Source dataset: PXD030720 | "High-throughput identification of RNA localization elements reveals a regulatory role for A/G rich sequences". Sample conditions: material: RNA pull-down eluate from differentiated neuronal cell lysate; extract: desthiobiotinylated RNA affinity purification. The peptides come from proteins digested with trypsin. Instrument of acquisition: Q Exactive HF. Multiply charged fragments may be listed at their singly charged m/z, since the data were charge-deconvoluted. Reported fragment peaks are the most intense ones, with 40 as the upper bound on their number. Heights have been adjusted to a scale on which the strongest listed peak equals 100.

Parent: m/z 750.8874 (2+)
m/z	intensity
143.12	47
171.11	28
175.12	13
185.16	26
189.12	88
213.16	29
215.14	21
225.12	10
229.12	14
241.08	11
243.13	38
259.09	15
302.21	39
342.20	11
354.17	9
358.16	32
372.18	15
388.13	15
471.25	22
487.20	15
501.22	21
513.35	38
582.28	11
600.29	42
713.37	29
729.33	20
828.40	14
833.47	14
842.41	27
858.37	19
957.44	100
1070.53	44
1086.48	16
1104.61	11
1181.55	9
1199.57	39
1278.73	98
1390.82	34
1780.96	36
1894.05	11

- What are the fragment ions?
  171.11 = y2-H2O, 185.16 = a2, 189.12 = y2, 213.16 = b2, 215.14 = int. LE-CO, 225.12 = int. LE-H2O, 229.12 = int. DL, 241.08 = int. EE-H2O, 243.13 = int. LE, 259.09 = int. EE, 302.21 = y3, 342.20 = b3, 354.17 = int. LEE-H2O, 358.16 = int. LED, 372.18 = int. LEE, 388.13 = int. EEE, 471.25 = b4, 487.20 = int. ELED, 501.22 = int. LEEE, 582.28 = b5-H2O, 600.29 = b5, 713.37 = b6, 842.41 = b7, 957.44 = b8, 1070.53 = b9, 1181.55 = b10-H2O, 1199.57 = b10

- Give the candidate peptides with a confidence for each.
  {"VLEEELEDLELGL": "99%"}